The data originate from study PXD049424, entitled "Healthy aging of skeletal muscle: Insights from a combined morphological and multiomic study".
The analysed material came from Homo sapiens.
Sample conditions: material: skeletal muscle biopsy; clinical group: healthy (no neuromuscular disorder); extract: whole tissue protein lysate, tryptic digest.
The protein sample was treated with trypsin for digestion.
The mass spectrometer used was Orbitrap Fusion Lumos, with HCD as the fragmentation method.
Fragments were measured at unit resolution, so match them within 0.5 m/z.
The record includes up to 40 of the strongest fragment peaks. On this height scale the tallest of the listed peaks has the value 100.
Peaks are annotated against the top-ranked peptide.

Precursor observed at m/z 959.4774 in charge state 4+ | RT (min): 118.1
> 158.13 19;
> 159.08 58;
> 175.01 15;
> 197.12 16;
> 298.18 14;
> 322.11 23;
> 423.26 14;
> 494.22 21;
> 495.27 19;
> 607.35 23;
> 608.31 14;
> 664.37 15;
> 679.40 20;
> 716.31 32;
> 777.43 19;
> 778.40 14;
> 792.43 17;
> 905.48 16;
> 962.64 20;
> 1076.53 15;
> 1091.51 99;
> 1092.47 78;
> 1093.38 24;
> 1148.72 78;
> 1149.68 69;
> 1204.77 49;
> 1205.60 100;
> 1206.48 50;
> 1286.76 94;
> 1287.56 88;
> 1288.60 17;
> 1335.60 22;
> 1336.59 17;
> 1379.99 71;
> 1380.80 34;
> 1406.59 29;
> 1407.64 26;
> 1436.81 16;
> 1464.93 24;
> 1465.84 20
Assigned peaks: y1 +R 175.01; y5 716.31; y8 +PYD 1091.51; y9 +L 1204.77; y10 +M 1335.60; y11 +A 1406.59; y27(3+) 1076.53; b7 679.40; b8 +L 792.43; b9 +L 905.48; b10 +G 962.64; a2 or y1-NH3 158.13; Imm-W 159.08; y10 13C 1336.59; y11 13C 1407.64
Peptide matches:
* NAPVLLALLGIWYINCFGCETHAMLPYDQYLHR	almost certain, 99%
Calculated mass: 3833.8884 Da
Intensity explained: 32%
Protein: Glucose-6-phosphate isomerase (GPI, P06744)
Observed mass: 3833.880 Da
Residues the ladder does not order: N1-L6, I11-H22, P26-D28, Q29-H32